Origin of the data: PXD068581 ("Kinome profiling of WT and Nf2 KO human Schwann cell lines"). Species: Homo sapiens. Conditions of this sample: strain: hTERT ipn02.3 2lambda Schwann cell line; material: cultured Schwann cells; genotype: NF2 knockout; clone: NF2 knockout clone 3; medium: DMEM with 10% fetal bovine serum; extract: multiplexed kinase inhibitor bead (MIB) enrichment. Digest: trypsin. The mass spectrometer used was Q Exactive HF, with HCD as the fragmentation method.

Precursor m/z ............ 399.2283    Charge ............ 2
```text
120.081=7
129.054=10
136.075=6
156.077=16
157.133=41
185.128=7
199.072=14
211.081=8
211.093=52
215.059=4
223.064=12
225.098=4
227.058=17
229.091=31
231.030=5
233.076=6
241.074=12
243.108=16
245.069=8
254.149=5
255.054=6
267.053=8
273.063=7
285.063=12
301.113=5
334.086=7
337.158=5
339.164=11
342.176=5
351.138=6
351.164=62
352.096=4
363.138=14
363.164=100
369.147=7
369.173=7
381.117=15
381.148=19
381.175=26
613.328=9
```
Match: ALGTLVSH (uncertain)
Explained peaks:
156.077 y_1
243.108 y_2
342.176 y_3
613.328 y_6
185.128 b_2
225.098 y_2-H2O
157.133 a_2